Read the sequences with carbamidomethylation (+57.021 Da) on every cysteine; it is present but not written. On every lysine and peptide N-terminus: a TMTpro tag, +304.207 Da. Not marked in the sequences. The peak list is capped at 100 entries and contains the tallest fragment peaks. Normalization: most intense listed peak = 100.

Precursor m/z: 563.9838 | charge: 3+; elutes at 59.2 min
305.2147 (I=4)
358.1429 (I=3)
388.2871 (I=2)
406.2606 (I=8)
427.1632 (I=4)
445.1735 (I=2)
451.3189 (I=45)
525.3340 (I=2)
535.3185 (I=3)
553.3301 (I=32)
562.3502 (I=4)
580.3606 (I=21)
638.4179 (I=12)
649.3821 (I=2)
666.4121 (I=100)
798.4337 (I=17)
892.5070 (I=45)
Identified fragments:
305.2147,whole tag
358.1429,int PEM
406.2606,b(1)
445.1735,int PEMS
451.3189,y(1)
525.3340,a(2)
535.3185,b(2)-H2O
553.3301,b(2)
562.3502,y(2)-H2O
580.3606,y(2)
638.4179,a(3)
649.3821,y(3)-H2O
666.4121,b(3)
798.4337,y(4)
892.5070,b(5)
Leading candidate: TFLPEMSEK (prob. 0.99)
PTMs: only the fixed ones
Chemical formula: C64[13C]14H126N12[15N]4O22S
Calculated monoisotopic mass: 1688.9304 Da
Error: -0.5 ppm
Source protein: NADH dehydrogenase [ubiquinone] 1 alpha subcomplex subunit 10, mitochondrial (NDUFA10, O95299)
Protein's organism: Homo sapiens
Observed mass: 1688.930 Da
Order taken from the database: P4-E5, M6-S7

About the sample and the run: Biological source: Homo sapiens. Sample details: run type: fraction series; extract: whole proteome (no phospho-enrichment); tmt channels: vehicle (DMSO) or ALK inhibitor (AL1), monoculture or coculture with fibroblasts, 4 replicates each; fraction: 17. enzyme=trypsin. For these measurements the instrument was Q Exactive.